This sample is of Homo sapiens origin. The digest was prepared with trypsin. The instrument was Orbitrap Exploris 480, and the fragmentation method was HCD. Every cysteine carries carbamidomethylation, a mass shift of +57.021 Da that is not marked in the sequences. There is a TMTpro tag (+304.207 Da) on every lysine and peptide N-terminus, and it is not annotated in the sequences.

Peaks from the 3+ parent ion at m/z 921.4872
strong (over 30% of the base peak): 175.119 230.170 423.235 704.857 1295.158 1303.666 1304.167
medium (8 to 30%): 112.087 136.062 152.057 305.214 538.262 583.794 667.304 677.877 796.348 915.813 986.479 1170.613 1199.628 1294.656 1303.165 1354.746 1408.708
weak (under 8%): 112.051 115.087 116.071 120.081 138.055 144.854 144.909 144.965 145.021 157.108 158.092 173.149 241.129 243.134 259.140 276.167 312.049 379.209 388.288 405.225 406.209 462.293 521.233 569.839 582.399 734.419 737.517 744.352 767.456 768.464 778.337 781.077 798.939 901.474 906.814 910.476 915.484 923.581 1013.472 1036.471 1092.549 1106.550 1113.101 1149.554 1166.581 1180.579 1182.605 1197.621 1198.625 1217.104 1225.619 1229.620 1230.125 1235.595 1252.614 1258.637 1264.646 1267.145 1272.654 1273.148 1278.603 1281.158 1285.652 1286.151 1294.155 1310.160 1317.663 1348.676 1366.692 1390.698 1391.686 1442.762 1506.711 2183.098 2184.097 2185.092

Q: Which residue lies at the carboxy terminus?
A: The residue is arginine (R).

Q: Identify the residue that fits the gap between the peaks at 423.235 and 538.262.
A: The interval measures 115.027 and matches aspartate (D), residue mass 115.027.

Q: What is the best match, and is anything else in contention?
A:
1) KGESQTDIEITREEDFTR - 0.99

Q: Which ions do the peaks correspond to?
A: 423.235: y3 | 175.119: y1 | 704.857: y11^2 | 915.813: prec-17^3 | 538.262: y4 | 1408.708: y11 | 1170.613: b15^2 | 677.877: b7^2 | 1354.746: b7 | 583.794: y9^2 | 667.304: y5 | 796.348: y6 | 112.087: immonium R-17 | 305.214: whole tag | 737.517: b1 | 1391.686: y11-17 | 1286.151: b17-17^2 | 259.140: y2-17 | 1013.472: y17^2 | 798.939: b9^2 | 276.167: y2 | 1036.471: y8-17 | 158.092: y1-17 | 1149.554: y9-17 | 1166.581: y9 | 915.484: prec-18^3 | 923.581: b3 | 778.337: y6-18 | 1278.603: y10-17 | 406.209: y3-17 | 1390.698: y11-18 | 521.233: y4-17 | 120.081: immonium F | 569.839: b5^2 | 1113.101: b14^2 | 157.108: y1-18 | 734.419: b8^2 | 1506.711: y12-17 | 405.225: y3-18 | 462.293: b3^2 | 243.134: int IE

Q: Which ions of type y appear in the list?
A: y1, y2, y3, y4, y5, y6, y9, y11 and y17.

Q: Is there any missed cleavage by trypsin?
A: Cleavage did not occur after K1 and R12; the total is 2.

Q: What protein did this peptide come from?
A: T-complex protein 1 subunit gamma (CCT3, P49368), residues 249 to 266.

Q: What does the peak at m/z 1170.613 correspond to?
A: The ion at m/z 1170.613 is b15^2, corresponding to the first 15 residues (KGESQTDIEITREED), charge 2+.